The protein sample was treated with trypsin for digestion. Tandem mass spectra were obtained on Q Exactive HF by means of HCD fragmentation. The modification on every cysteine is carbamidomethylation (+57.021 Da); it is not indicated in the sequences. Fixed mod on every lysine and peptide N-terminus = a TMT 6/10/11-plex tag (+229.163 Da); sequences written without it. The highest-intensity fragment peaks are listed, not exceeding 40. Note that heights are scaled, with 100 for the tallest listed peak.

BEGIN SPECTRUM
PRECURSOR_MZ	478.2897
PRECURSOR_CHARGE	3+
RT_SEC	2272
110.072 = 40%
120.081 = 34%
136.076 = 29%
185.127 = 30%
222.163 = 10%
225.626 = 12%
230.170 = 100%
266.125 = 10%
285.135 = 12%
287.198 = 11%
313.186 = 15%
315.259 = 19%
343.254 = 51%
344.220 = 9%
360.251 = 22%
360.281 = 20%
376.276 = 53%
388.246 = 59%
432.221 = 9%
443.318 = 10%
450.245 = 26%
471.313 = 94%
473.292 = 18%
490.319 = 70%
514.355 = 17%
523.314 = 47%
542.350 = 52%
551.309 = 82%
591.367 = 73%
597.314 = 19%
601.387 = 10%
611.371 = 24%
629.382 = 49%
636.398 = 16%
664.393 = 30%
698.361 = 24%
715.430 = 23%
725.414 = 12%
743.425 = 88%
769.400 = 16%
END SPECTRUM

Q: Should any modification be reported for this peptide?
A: No, nothing to report.

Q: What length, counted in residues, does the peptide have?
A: 9 residues long.

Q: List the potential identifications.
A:
1. LQASNVTNK (very strong, 99%)

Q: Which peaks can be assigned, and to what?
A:
376.276 y1
490.319 y2
591.367 y3
343.254 b1
471.313 b2
542.350 b3
629.382 b4
743.425 b5
473.292 y2-NH3
611.371 b4-H2O
725.414 b5-H2O
315.259 a1
443.318 a2
514.355 a3
601.387 a4
715.430 a5
230.170 cleaved tag

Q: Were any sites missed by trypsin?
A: No missed sites.

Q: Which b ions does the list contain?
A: b1, b2, b3, b4 and b5.

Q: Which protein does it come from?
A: RNA-binding protein Raly (RALY, Q9UKM9), residues 5 to 13.

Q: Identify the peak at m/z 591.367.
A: The ion y3 gives the peak at m/z 591.367; it corresponds to the last 3 residues (TNK), charge 1+.